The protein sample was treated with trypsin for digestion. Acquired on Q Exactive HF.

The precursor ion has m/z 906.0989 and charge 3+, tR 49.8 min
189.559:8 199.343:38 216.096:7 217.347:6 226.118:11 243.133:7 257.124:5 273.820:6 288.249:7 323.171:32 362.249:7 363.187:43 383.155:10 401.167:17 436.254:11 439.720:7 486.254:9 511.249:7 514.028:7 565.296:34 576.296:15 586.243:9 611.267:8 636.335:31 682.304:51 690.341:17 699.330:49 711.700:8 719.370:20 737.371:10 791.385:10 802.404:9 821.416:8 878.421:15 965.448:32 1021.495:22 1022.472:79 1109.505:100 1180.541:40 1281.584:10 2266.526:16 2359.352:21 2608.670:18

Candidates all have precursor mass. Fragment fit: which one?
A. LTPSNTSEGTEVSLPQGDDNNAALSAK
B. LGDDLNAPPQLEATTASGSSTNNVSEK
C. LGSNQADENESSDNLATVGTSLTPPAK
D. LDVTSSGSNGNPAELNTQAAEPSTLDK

Chosen: B (LGDDLNAPPQLEATTASGSSTNNVSEK).

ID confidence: confident
What each peak is: 363.19 is y3; 576.30 is y5; 690.34 is y6; 791.39 is y7; 878.42 is y8; 965.45 is y9; 1022.47 is y10; 1109.51 is y11; 1180.54 is y12; 1281.58 is y13; 401.17 is b4; 699.33 is b7; 1021.50 is b10; 383.16 is b4-H2O; 611.27 is b6-NH3; 682.30 is b7-NH3; 216.10 is int(TN); 226.12 is int(PQ); 243.13 is int(LE); 323.17 is int(PPQ); 436.25 is int(PPQL); 565.30 is int(PPQLE); 636.34 is int(PPQLEA)